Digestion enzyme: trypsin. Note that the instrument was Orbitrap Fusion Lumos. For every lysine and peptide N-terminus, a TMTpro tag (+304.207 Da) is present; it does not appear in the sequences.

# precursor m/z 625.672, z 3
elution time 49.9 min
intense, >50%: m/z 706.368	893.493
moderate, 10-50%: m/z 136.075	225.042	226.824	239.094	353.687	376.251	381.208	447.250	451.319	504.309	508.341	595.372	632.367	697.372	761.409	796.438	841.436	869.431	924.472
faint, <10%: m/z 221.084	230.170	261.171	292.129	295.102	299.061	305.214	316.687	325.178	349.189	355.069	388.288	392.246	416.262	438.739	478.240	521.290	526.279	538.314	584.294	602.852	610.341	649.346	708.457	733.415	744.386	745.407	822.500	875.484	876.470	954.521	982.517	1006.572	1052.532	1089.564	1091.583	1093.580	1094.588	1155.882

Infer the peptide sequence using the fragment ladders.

The precursor has m/z 625.672 and charge 3+, which gives a neutral mass of 1873.994 Da.

y-ion series, C-terminus onward, starting at 19.018 (water plus a proton):
y(n) 416.262: +397.244 = residues left unassigned
y(n) 610.341: +194.079 = tentatively G + H, order unknown
y(n) 697.372: +87.031 = S
y(n) 796.438: +99.066 = V
y(n) 893.493: +97.055 = P
y(n) 1006.572: +113.079 = L/I
Delta (MH+ - last y): 868.43 = residues left unassigned

Reading from the N-terminal end, the b series starts at a proton (1.007):
b1 392.246: +391.239 = S with the terminal +304.21
b2 521.290: +129.044 = E
b3 649.346: +128.056 = Q
b4 706.368: +57.022 = G
b5 869.431: +163.063 = Y
b6 982.517: +113.086 = L/I

Result: SEQGYLPVS[194.079 Da][397.244 Da], incomplete where a mass is shown. Leu and Ile weigh the same, so both are written L.

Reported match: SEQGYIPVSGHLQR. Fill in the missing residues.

194.079: GH, 194.080 by calculation
397.244: LQR, 397.244 by calculation
Whole peptide: calculated 1873.997 Da, measured 1873.994.

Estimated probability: 0.99
Matched peaks: immonium Y (136.075), tag ion (305.214), y6^2 (349.189), b1 (392.246), y3 (416.262), y8-NH3^2 (438.739), y8^2 (447.250), internal PVSGH (478.240), b2 (521.290), y5 (610.341), b3 (649.346), y6 (697.372), b4 (706.368), y7 (796.438), a5 (841.436), b5 (869.431), y8-H2O (875.484), y8-NH3 (876.470), y8 (893.493), a6 (954.521), b6 (982.517), y9 (1006.572)
Apparently also in the isolation window: AQQEYQNLSGK (3+, m/z 625.35): y1 (451.319), b2 (504.309), y2 (508.341), y3 (595.372), b3 (632.367), y4 (708.457), b4 (761.409), y5 (822.500), b5 (924.472), b6 (1052.532)